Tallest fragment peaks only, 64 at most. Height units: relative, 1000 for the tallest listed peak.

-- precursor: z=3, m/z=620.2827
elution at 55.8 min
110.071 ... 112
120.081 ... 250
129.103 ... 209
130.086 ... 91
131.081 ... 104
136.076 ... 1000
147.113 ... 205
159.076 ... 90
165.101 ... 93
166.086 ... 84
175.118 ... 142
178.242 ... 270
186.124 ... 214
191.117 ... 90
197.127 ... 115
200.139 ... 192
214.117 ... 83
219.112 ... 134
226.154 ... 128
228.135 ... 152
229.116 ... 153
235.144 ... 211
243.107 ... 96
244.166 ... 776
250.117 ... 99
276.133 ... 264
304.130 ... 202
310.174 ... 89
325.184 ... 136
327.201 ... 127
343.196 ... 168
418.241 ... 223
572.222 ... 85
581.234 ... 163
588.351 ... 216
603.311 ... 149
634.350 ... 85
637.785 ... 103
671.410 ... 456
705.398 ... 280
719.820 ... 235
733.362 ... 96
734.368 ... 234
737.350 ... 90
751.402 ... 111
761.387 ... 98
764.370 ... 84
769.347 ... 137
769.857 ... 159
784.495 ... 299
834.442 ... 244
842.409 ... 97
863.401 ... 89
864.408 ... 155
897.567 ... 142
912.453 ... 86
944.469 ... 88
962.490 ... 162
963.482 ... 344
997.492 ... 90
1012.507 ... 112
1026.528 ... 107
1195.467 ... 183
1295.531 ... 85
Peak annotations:
imm(Y)	136.076
y2	244.166
imm(F)	120.081
y11^2	719.820
y1-H2O	129.103
y1	147.113
b3-H2O	304.130
y12^2	769.347
y2-H2O	226.154
imm(H)	110.071
a2	131.081
y10-NH3^2	637.785
y1-NH3	130.086
y12-CH4SO^2	737.350
b2	159.076
y6	764.370
Proposed peptide: GTYVM(ox)QFDHYEEVPK
Chance of being right: 90%
Alternatives: none
Mods: oxidation on M5
Precursor error: +1.0 ppm
Explained intensity: 34%
Measured neutral mass: 1857.826 Da
Order not shown by the fragments: G1-T2, M5-H9, Y10-V13

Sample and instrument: Organism of origin: Moorella thermoacetica ATCC 39073. The digestion used trypsin. Mass spectrometer: Orbitrap Fusion Lumos. Fragmentation method: HCD.